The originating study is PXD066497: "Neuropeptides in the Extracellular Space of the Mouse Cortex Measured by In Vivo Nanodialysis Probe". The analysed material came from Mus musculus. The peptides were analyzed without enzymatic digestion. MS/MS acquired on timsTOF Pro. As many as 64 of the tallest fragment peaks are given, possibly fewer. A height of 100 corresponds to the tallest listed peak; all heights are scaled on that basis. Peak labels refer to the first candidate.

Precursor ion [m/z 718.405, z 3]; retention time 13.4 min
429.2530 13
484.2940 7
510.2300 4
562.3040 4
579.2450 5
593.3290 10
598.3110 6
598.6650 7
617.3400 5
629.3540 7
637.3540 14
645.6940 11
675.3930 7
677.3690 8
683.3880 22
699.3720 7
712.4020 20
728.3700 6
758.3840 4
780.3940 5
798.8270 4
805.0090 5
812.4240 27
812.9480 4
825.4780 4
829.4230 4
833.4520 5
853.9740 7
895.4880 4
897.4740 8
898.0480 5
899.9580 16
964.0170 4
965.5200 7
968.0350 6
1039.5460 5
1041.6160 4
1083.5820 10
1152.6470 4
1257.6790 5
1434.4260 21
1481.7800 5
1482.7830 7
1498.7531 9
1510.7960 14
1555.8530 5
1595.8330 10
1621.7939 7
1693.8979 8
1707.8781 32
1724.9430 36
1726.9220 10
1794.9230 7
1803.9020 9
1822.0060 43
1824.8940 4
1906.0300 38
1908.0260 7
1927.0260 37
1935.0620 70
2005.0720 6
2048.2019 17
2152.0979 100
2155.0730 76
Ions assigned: 1257.6790 = y11, 629.3540 = y11^2+, 1555.8530 = y14 +INA, 899.9580 = y17^2+ +GAD, 1927.0260 = y18 +K, 964.0170 = y18^2+, 825.4780 = b8, 1510.7960 = b14, 1724.9430 = b16 +IT, 1822.0060 = b17 +P, 1935.0620 = b18 +L, 968.0350 = b18^2+, 2048.2019 = b19 +L, 1707.8781 = b16-NH3, 853.9740 = b16-H2O^2+, 712.4020 = parent-H2O^3+
Call: LLKGADINAPDKHHITPLLS (confident)
PTMs: none
Elemental formula: C97H161N27O28
Theoretical neutral mass: 2152.2004 Da
Matched intensity: 36%
Bonds covered: 10 of 19
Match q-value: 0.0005
From protein: Myotrophin (Mtpn, P62774)
Position in protein: 55-74
Species: Mus musculus
Stretches of unproven order: G4-D6, I7-N8, P10-H14, I15-T16